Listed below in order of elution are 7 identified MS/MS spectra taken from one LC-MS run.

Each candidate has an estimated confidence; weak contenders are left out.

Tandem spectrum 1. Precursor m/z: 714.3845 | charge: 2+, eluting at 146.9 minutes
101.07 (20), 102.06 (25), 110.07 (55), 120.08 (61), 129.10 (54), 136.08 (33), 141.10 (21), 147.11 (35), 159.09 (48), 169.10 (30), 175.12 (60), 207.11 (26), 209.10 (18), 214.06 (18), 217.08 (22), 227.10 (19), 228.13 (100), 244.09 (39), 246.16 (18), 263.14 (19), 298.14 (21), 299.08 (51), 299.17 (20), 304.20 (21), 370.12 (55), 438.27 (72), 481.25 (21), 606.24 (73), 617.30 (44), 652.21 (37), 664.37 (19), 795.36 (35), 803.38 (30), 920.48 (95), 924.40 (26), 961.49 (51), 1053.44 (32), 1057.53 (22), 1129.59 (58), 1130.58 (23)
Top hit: GGIAPAPEAPEPPPK
Confidence in the match: 90%
Precursor mass error: +6.2 ppm
Backbone bonds with an ion: 6 of 14
Source protein: DLG associated protein 4 (DLGAP4, U3DH54)
What each peak is: 102.06 -> E immonium | 129.10 -> y1-H2O+ | 147.11 -> y1+ | 228.13 -> b3+ | 298.14 -> internal APE | 299.17 -> b4+ | 438.27 -> y4+ | 481.25 -> y9++ | 664.37 -> y6+ | 961.49 -> y9+ | 1129.59 -> y11+

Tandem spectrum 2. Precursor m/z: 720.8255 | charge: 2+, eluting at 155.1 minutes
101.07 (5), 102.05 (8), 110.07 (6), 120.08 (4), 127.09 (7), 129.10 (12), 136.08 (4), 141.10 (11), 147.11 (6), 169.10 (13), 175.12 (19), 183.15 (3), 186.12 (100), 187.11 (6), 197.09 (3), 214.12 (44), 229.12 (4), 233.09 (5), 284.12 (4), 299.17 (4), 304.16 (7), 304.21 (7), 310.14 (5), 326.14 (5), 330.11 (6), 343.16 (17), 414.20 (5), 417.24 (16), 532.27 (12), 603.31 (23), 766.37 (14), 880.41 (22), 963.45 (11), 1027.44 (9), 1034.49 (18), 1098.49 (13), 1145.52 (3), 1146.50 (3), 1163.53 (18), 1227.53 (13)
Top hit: NVEAM[Oxidation]NYADIER
Confidence in the match: 99%
Precursor mass error: +0.9 ppm
Backbone bonds with an ion: 10 of 11
Source protein: Dihydrolipoyllysine-residue succinyltransferase component of 2-oxoglutarate dehydrogenase complex, mitochondrial (DLST, U3FHE9)
What each peak is: 102.05 -> E immonium | 136.08 -> Y immonium | 175.12 -> y1+ | 186.12 -> a2+ | 197.09 -> b2-NH3+ | 214.12 -> b2+ | 229.12 -> internal VE | 304.16 -> y2+ | 326.14 -> b3-NH3+ | 343.16 -> b3+ | 414.20 -> b4+ | 417.24 -> y3+ | 532.27 -> y4+ | 603.31 -> y5+ | 766.37 -> y6+ | 880.41 -> y7+ | 963.45 -> y8-CH4SO+ | 1027.44 -> y8+ | 1034.49 -> y9-CH4SO+ | 1098.49 -> y9+ | 1163.53 -> y10-CH4SO+ | 1227.53 -> y10+

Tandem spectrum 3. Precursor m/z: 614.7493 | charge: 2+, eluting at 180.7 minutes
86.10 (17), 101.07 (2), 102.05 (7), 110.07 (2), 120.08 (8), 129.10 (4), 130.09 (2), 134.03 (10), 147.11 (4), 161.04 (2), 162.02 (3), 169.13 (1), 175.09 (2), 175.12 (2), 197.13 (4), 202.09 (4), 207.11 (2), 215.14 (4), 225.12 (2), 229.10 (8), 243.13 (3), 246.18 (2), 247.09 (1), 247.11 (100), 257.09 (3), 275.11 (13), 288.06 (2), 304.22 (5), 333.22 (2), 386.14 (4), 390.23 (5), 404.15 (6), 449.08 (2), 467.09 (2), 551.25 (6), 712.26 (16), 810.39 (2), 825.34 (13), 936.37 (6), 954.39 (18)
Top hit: C[Carboxymethyl]IELC[Carboxymethyl]C[Carboxymethyl]GSVK
Confidence in the match: 99%
Precursor mass error: +1.5 ppm
Backbone bonds with an ion: 8 of 9
Source protein: Sodium/potassium-transporting ATPase subunit alpha (ATP1A1, F7I861)
What each peak is: 86.10 -> L/I immonium | 102.05 -> E immonium | 129.10 -> y1-H2O+ | 130.09 -> y1-NH3+ | 134.03 -> a1+ | 147.11 -> y1+ | 215.14 -> internal IE-CO | 225.12 -> internal IE-H2O | 243.13 -> internal IE | 246.18 -> y2+ | 247.11 -> a2+ | 257.09 -> b2-H2O+ | 275.11 -> b2+ | 333.22 -> y3+ | 386.14 -> b3-H2O+ | 390.23 -> y4+ | 404.15 -> b3+ | 467.09 -> internal C[Carboxymethyl]C[Carboxymethyl]GS | 551.25 -> y5+ | 712.26 -> y6+ | 825.34 -> y7+ | 936.37 -> y8-H2O+ | 954.39 -> y8+

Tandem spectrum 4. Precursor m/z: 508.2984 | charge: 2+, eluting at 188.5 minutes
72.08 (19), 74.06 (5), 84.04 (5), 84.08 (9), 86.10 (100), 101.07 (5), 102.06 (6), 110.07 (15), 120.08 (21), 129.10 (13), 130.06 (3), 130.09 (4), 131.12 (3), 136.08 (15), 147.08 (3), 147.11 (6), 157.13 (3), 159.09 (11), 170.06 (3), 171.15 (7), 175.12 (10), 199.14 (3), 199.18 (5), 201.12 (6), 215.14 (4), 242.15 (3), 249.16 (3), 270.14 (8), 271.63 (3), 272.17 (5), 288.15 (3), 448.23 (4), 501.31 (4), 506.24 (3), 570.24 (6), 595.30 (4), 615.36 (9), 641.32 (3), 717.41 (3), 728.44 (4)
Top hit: SSLINGLVGR
Confidence in the match: 90%
Precursor mass error: +0.1 ppm
Backbone bonds with an ion: 4 of 9
What each peak is: 72.08 -> V immonium | 86.10 -> L/I immonium | 147.08 -> a2+ | 175.12 -> y1+ | 201.12 -> internal SL | 270.14 -> b3-H2O+ | 288.15 -> b3+ | 501.31 -> y5+ | 615.36 -> y6+ | 728.44 -> y7+

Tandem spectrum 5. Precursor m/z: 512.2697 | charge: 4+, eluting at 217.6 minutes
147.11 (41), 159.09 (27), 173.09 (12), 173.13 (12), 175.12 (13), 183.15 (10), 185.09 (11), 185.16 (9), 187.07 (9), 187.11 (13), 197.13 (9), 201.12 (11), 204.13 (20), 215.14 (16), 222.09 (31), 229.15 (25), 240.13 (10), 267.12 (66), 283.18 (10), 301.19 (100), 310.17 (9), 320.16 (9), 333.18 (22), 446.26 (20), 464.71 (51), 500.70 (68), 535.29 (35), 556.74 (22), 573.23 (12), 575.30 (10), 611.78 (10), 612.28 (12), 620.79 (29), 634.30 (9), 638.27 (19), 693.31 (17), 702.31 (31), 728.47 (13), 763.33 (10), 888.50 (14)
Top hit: MKQVEELYHSLLELGEK
Confidence in the match: 90%
Precursor mass error: -0.3 ppm
Backbone bonds with an ion: 5 of 16
Source protein: Spectrin alpha chain, non-erythrocytic 1 (SPTAN1, F7AZ46)
What each peak is: 147.11 -> y1+ | 333.18 -> y3+ | 446.26 -> y4+ | 575.30 -> y5+ | 888.50 -> y8+

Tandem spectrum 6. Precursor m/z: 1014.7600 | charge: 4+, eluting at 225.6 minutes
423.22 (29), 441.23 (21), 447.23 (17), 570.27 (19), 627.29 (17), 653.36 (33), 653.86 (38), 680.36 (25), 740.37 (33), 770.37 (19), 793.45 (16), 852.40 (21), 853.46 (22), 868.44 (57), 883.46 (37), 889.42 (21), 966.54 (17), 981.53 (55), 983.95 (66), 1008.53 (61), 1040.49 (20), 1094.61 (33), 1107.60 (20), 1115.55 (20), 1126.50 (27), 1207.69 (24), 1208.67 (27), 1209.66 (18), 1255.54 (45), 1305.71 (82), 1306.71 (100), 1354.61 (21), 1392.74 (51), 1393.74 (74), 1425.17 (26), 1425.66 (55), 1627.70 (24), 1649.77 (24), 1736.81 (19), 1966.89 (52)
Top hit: IIPTLEEGLQLPSPTATSQLPLESDAVEC[Carboxymethyl]LNYQHYK
Confidence in the match: 90%
Precursor mass error: +0.6 ppm
Backbone bonds with an ion: 11 of 35
What each peak is: 441.23 -> internal PTLE | 447.23 -> y3+ | 570.27 -> internal PTLEE | 627.29 -> internal PTLEEG | 852.40 -> y6+ | 966.54 -> b9+ | 983.95 -> y16++ | 1040.49 -> y17++ | 1094.61 -> b10+ | 1126.50 -> y8+ | 1207.69 -> b11+ | 1255.54 -> y9+ | 1354.61 -> y10+ | 1425.17 -> y25++ | 1425.66 -> y25++ M+1 | 1627.70 -> y13+ | 1966.89 -> y16+

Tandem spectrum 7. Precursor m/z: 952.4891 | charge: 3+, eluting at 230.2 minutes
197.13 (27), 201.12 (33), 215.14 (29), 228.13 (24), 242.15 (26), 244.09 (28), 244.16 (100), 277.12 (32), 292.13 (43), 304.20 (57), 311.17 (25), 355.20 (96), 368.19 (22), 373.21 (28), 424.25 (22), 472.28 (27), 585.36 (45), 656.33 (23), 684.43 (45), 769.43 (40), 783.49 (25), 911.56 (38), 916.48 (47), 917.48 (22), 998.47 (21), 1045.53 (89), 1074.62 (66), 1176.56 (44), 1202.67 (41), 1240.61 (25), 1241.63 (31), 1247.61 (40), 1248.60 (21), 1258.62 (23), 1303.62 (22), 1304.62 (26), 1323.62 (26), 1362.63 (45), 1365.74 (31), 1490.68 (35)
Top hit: ERLEQLFEMADQYQYQVVLVEPK
Confidence in the match: 90%
Precursor mass error: +8.5 ppm
Backbone bonds with an ion: 17 of 22
Source protein: 2',3'-cyclic-nucleotide 3'-phosphodiesterase (CNP, A0A8I3X301)
What each peak is: 228.13 -> internal QV | 242.15 -> internal QL | 244.09 -> internal DQ | 244.16 -> y2+ | 277.12 -> internal FE | 292.13 -> internal QY | 355.20 -> y3-H2O+ | 373.21 -> y3+ | 472.28 -> y4+ | 585.36 -> y5+ | 656.33 -> b5+ | 684.43 -> y6+ | 769.43 -> b6+ | 783.49 -> y7+ | 911.56 -> y8+ | 916.48 -> b7+ | 1045.53 -> b8+ | 1074.62 -> y9+ | 1176.56 -> b9+ | 1202.67 -> y10+ | 1247.61 -> b10+ | 1362.63 -> b11+ | 1365.74 -> y11+ | 1490.68 -> b12+

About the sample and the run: The study covers Callithrix jacchus and Mus musculus. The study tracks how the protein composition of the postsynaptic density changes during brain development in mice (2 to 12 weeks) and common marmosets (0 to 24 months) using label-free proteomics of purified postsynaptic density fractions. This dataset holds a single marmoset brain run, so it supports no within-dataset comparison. Postsynaptic density purified by differential and sucrose gradient centrifugation; reduction, carboxymethylation, desalting, trypsin digestion; nano-LC C18 250 min gradient on Q Exactive HF-X, positive mode, top-10 data-dependent acquisition, label-free quantification. Conditions of this sample: health: normal; time: adult; extract: postsynaptic density fraction. The protease here was trypsin. The mass spectrometer used was Q Exactive HF-X, with HCD as the fragmentation method.